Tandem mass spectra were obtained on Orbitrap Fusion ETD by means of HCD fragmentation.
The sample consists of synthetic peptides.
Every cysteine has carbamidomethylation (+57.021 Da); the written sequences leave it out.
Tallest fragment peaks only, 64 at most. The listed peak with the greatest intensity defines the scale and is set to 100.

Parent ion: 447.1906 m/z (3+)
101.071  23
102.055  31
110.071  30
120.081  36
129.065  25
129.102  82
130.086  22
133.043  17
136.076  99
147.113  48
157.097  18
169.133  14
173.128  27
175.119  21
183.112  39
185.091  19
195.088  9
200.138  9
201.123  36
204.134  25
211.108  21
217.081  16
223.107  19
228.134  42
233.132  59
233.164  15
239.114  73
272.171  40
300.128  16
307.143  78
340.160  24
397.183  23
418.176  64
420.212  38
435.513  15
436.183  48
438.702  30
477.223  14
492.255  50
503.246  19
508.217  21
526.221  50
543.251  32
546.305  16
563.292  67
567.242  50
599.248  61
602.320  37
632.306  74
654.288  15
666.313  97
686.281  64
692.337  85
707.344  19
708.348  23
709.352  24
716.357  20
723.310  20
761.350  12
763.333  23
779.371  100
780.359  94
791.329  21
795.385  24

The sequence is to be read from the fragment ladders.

Charge 3+ and m/z 447.1906 put the neutral mass of the precursor at 1338.550 Da.

y series from the C-terminal end, starting value H2O + H+ (19.018):
y1 147.113: +128.095 = K
y2 307.143: +160.030 = C(+57.02)
y3 436.183: +129.040 = E
y4 599.248: +163.065 = Y
y5 686.281: +87.033 = S
From the final y ion to the full peptide (MH+): 653.28 = a gap, not read here

From the N-terminus, the b series, with one proton (1.007) as its origin:
b2 239.114: +238.107 = maybe H + T; order not shown
b3 340.160: +101.046 = T
b4 397.183: +57.023 = G
b5 526.221: +129.038 = E
b6 654.288: +128.067 = Q

Putting the steps together: {238.107}TGEQSYECK. This is not a full sequence.

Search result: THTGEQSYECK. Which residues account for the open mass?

238.107: TH, 238.107 by calculation
The peptide's calculated mass is 1338.551 Da.

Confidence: confident
Fragment annotation: 101.071 [imm(Q)]; 102.055 [imm(E)]; 110.071 [imm(H)]; 129.102 [y1-H2O]; 130.086 [y1-NH3]; 133.043 [imm(C(cam))]; 136.076 [imm(Y)]; 147.113 [y1]; 239.114 [b2]; 300.128 [y4^2+]; 307.143 [y2]; 340.160 [b3]; 397.183 [b4]; 418.176 [y3-H2O]; 436.183 [y3]; 508.217 [b5-H2O]; 526.221 [b5]; 599.248 [y4]; 654.288 [b6]; 686.281 [y5]; 723.310 [b7-H2O]